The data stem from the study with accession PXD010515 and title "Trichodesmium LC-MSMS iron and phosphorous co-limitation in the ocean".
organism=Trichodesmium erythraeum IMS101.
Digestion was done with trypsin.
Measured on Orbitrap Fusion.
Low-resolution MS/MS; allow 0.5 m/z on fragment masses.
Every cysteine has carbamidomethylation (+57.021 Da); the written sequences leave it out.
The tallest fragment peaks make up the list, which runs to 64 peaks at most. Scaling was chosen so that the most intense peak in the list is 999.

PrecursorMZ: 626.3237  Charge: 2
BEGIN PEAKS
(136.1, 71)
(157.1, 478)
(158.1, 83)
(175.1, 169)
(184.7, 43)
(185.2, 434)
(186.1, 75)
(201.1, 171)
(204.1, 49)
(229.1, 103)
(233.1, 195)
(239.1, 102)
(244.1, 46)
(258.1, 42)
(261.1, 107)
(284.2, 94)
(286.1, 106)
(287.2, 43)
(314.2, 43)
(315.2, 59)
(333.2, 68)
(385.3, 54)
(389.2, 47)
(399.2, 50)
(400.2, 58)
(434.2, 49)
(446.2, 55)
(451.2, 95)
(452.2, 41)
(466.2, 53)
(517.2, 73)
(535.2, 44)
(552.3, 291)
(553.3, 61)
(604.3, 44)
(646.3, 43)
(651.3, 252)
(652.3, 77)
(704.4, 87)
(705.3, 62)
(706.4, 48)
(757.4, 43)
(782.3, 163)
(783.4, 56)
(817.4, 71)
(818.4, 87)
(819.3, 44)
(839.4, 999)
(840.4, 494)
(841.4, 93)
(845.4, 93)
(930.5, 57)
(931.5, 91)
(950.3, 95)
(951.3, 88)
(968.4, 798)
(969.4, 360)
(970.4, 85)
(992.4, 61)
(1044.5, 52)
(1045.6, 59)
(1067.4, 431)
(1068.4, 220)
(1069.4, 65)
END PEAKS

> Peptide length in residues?
The peptide has 11 residues.

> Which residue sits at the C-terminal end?
It is arginine (R).

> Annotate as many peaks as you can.
175.1 y1 | 451.2 y3 | 552.3 y4 | 651.3 y5 | 782.3 y6 | 839.4 y7 | 968.4 y8 | 1067.4 y9 | 185.2 b2 | 284.2 b3 | 286.1 y2-18 | 434.2 y3-17 | 535.2 y4-17 | 950.3 y8-18 | 930.5 b9-18 | 157.1 a2 | 385.3 a4 | 553.3 y4 M+1 | 652.3 y5 M+1 | 840.4 y7 M+1 | 969.4 y8 M+1 | 1068.4 y9 M+1

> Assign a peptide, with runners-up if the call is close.
ALVEGMVTFER 99%

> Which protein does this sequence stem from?
Large ribosomal subunit protein bL27 (rpmA, Q10ZG7), residues 61 to 71.

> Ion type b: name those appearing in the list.
b2 and b3.